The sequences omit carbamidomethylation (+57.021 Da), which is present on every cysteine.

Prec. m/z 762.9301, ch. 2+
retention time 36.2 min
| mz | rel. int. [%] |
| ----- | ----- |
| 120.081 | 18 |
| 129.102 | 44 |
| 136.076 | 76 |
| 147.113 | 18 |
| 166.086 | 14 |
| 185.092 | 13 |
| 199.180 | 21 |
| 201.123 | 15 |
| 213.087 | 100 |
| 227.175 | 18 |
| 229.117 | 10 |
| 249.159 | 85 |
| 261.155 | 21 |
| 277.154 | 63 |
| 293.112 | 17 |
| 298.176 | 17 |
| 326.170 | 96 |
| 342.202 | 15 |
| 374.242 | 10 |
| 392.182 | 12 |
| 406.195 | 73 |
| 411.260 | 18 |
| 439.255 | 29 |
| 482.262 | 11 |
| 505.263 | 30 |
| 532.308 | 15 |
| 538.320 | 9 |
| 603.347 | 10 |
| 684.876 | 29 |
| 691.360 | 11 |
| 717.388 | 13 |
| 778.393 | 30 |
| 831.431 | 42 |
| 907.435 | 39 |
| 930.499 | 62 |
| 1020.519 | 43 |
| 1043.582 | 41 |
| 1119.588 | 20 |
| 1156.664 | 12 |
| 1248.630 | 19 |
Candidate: GVPDIIVNNAGTINK
Probability: 90%
PTMs: none; Chemical formula: C66H113N19O22; Calculated mass: 1523.8308 Da; Precursor mass error: +9.8 ppm; Explained intensity: 39%; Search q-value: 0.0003; Measured neutral mass: 1523.846 Da
Ion assignments:
129.10 a(2)
147.11 y(1)
261.16 y(2)
326.17 internal PDI
342.20 internal DII
374.24 y(3)
439.26 internal PDII
482.26 b(5)
532.31 y(5)
538.32 internal PDIIV
603.35 y(6)
684.88 y(13) 2+
717.39 y(7)
831.43 y(8)
930.50 y(9)
1043.58 y(10)
1156.66 y(11)
Further peaks fit a co-eluting peptide: LYEVLESSVVSGDK (2+), giving b(2) 277.15, b(3) 406.20, b(4) 505.26, y(7) 691.36, y(8) 778.39, y(9) 907.44, b(9) 1020.52, b(10) 1119.59, y(12) 1248.63

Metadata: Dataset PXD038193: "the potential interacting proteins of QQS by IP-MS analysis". Species of origin: Arabidopsis thaliana. Experimental condition: material: anthers; time: flower stage 12-15; genotype: QQS overexpression (35S:QQS-Flag); extract: anti-FLAG immunoprecipitation. The protein sample was treated with trypsin for digestion. These are HCD spectra acquired on LTQ.